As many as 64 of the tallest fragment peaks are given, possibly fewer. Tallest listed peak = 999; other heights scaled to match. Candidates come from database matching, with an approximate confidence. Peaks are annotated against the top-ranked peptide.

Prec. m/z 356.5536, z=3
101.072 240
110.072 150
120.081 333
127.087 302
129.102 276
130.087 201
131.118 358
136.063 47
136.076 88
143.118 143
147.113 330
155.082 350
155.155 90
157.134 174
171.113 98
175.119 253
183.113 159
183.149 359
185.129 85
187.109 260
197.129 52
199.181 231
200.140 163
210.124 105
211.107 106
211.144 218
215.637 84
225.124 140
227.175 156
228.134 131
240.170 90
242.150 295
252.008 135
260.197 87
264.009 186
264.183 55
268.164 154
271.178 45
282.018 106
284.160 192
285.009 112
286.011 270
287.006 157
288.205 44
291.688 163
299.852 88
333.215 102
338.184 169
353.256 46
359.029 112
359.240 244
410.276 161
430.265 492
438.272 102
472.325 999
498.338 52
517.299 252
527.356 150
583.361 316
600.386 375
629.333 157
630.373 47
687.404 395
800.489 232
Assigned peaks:
y1 +K	147.11
y2 +K[+58.0055]	333.22
y3 +P	430.27
y3 2+	215.64
y4 +S	517.30
y6 +GL	687.40
y7 +L	800.49
y8 3+ +P	299.85
b2 +IG	171.11
b3 +P	268.16
b5 +LG	438.27
y1-H2O	129.10
y1-NH3	130.09
a2	143.12
a3	240.17
a5	410.28
Top candidate: IGPLGLSPK[+58.0055]K (leaning, 75%)
Observed mass: 1066.639 Da

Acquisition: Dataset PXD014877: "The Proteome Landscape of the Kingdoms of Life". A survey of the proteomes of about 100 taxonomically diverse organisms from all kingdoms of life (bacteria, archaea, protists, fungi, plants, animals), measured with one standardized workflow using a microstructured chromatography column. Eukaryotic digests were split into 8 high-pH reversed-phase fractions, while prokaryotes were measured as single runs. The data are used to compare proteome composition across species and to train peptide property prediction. Recorded for this sample: organism: Gallus gallus; fraction: high-pH fraction 7. The proteins had been digested by trypsin. Acquired on Q Exactive with HCD.